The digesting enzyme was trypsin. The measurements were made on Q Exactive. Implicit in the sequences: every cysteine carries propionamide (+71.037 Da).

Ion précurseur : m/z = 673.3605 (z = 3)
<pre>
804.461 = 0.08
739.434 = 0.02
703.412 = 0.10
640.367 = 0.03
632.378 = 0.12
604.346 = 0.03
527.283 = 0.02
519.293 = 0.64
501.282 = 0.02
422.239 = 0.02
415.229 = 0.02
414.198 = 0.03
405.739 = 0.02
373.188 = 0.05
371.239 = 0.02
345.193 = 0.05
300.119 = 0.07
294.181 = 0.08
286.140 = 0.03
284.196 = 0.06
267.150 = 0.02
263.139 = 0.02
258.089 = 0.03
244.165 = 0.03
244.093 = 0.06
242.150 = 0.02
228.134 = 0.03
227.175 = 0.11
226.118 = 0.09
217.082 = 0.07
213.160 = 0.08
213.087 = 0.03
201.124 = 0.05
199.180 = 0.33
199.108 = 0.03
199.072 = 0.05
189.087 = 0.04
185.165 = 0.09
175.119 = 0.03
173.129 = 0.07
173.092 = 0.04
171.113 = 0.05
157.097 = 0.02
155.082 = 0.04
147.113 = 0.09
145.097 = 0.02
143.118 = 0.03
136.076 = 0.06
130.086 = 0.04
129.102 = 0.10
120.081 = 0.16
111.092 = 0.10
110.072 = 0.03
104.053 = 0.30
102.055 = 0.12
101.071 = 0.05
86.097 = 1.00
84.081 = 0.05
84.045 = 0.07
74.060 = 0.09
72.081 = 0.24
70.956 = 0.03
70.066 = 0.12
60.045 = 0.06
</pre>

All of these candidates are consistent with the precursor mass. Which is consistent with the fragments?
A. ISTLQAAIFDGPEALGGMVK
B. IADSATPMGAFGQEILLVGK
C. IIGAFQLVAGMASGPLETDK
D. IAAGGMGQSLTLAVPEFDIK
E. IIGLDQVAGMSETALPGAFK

Option E, IIGLDQVAGMSETALPGAFK. b and y ions matched in the spectrum: 4 for A, 2 for B, 4 for C, 2 for D and 12 for E.

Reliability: 0.99
Explained peaks: immonium S (60.045); immonium P (70.066); immonium V (72.081); y1(2+) (74.060); immonium E-18 (84.045); immonium K-17 (84.081); immonium L/I (86.097); immonium Q (101.071); immonium E (102.055); immonium M (104.053); immonium F (120.081); y1-18 (129.102); y1-17 (130.086); internal IG-28 (143.118); internal TA-28 (145.097); y1 (147.113); internal PG (155.082); internal IG (171.113); internal TA (173.092); internal SE-28 (189.087); internal SE-18 (199.072); a2 (199.180); internal SE (217.082); internal PGA (226.118); b2 (227.175); internal QV (228.134); internal DQ (244.093); b3 (284.196); internal GLD (286.140); y2 (294.181); internal PGAF (373.188); internal GLDQ (414.198); y4 (422.239); y5 (519.293); y6 (632.378); b6 (640.367); y7 (703.412); b7 (739.434); y8 (804.461)